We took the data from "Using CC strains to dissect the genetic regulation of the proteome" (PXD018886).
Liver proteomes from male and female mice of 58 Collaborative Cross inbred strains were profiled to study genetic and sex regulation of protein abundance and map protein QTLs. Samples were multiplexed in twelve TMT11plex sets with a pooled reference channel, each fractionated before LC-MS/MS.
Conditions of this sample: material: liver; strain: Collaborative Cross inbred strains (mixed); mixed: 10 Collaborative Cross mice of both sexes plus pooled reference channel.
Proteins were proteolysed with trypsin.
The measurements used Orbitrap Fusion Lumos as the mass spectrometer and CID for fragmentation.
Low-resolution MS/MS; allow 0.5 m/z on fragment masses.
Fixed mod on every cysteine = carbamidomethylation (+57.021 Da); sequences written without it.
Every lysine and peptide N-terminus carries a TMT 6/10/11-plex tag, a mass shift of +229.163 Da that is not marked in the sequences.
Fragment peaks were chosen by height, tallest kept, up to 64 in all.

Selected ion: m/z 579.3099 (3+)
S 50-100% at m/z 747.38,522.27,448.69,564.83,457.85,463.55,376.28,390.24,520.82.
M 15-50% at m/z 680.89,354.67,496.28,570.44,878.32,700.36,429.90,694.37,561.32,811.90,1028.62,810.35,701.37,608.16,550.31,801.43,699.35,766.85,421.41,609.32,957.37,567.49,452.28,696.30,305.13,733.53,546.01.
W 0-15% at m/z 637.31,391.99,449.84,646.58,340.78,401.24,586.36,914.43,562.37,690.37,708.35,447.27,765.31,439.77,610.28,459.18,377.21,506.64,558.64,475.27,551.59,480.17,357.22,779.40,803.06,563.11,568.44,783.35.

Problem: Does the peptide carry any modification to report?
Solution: None.

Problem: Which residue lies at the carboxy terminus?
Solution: R = arginine.

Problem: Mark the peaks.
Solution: b3 2+ 305.13, b4 2+ 354.67, b5 2+ 390.24, y3 452.28, b6 2+ 463.55, b2 496.28, b7 2+ 520.82, b8 2+ 586.36, b4-H2O 690.37, y5 696.30, b10 2+ 700.36, b4 708.35, b5 779.40, y6 810.35, y7 957.37, y8 1028.62

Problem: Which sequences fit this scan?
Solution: EHIVAFNMLNYR - almost certain, 99%

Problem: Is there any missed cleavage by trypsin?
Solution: Count: 0.

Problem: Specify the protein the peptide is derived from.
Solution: Tyrosine-protein phosphatase non-receptor type 3 (Ptpn3, A2ALK8), residues 281 to 292.